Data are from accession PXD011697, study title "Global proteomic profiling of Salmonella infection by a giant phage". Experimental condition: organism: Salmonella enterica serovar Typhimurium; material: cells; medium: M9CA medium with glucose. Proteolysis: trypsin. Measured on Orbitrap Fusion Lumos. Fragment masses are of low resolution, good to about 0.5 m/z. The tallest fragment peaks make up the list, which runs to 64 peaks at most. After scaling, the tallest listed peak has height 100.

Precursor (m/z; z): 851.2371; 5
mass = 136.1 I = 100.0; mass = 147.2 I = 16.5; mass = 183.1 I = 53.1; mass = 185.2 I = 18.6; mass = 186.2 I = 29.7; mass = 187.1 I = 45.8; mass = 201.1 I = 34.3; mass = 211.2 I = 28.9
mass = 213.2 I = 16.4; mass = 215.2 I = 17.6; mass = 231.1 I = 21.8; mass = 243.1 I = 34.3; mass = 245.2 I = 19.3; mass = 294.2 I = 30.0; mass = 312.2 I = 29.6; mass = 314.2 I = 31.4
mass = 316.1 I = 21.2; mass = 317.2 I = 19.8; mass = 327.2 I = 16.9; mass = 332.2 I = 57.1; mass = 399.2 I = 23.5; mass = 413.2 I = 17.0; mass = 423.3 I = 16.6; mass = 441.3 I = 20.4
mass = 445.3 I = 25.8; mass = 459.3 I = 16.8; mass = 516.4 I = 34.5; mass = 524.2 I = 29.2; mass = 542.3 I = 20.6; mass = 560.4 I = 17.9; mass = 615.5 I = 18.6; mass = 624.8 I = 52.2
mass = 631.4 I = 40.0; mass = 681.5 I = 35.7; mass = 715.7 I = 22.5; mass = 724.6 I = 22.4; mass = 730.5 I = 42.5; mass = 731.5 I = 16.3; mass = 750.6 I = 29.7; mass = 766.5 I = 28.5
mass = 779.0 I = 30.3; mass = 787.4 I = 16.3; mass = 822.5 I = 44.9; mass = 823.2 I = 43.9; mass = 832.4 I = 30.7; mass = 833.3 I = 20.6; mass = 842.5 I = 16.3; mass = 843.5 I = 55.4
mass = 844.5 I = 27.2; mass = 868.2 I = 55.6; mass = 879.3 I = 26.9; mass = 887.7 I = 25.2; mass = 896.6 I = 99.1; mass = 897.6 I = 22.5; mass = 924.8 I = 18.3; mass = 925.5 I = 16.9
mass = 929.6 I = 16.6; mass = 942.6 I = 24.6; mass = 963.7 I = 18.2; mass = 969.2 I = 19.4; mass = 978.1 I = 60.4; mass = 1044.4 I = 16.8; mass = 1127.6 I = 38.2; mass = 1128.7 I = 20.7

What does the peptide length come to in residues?
A total of 40 residues.

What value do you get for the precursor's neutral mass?
In daltons, 4251.149, from (m/z − 1.00728) × 5.

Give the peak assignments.
m/z 147.2: y1 +K
m/z 332.2: y2 +K[+57.0215]
m/z 445.3: y3 +I
m/z 516.4: y4 +A
m/z 631.4: y5 +D
m/z 730.5: y6 +V
m/z 843.5: y7 +L
m/z 942.6: y8 +V
m/z 1127.6: y10 +GQ
m/z 779.0: y15++
m/z 822.5: y16++ +S
m/z 201.1: b2 +IS
m/z 459.3: b4 +EE
m/z 560.4: b10++
m/z 624.8: b11++ +E
m/z 681.5: b12++ +L
m/z 832.4: b15++ +STN
m/z 868.2: b16++ +A
m/z 896.6: b17++ +G
m/z 978.1: b18++ +Y
m/z 314.2: y2-H2O
m/z 183.1: b2-H2O
m/z 312.2: b3-H2O
m/z 542.3: b5-H2O
m/z 929.6: y18++ or y27-H2O+++
m/z 136.1: imm Y
m/z 731.5: y6 M+1
m/z 844.5: y7 M+1
m/z 1128.7: y10 M+1

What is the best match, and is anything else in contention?
ISEETHHALTELSTNAGYPITETLSGSGDLGQVLVDAIK[+57.0215]K
Probability: 85%
Next best: ISEETHHALTELSTNAGYPITETLSGSGDLGQVLVDAIKK[+57.0215] [5%]

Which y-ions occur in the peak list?
y1, y2, y3, y4, y5, y6, y7, y8, y10, y15 and y16.